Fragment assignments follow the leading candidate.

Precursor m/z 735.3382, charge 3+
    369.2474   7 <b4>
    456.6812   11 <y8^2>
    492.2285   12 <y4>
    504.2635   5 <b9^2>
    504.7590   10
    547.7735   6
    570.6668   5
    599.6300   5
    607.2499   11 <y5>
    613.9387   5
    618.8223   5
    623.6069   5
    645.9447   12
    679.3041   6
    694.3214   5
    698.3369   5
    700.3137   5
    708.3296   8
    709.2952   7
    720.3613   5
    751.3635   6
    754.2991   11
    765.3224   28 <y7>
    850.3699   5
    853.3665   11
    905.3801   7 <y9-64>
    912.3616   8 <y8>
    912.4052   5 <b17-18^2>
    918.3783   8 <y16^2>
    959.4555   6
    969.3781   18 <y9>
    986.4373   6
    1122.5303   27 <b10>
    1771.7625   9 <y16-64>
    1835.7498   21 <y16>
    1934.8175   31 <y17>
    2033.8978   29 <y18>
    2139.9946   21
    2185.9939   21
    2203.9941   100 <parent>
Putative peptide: AVVVHEKEDDLGM[Oxidation]GTDEESK, very high, 99%
Modifications: oxidation on M13
Mass error: -1.0 ppm

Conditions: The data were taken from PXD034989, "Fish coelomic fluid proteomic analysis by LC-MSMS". Enzyme used for proteolysis: trypsin. Spectra were acquired on timsTOF Pro.